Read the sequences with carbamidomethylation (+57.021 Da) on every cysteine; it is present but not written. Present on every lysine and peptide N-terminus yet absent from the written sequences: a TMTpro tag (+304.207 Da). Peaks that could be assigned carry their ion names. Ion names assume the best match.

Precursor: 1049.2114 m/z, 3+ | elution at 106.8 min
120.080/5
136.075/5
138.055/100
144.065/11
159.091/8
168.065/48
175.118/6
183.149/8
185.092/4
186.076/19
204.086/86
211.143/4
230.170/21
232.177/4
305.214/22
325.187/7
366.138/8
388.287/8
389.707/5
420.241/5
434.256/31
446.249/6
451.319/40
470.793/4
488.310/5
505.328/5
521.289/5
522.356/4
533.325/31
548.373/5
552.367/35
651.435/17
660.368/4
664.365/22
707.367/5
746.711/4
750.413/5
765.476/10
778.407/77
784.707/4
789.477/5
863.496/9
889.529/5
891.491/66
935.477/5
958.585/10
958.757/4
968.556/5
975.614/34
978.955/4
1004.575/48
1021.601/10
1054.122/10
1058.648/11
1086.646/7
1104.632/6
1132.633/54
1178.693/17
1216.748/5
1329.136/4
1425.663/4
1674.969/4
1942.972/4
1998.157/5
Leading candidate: no peptide assigned
Neutral mass: 3144.612 Da

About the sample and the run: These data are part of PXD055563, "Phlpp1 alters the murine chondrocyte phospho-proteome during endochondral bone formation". organism=Mus musculus. Sample conditions: material: chondrocytes; extract: total protein (unenriched); fraction: 04. Proteins were proteolysed with trypsin. Mass spectrometer used: Orbitrap Fusion Lumos.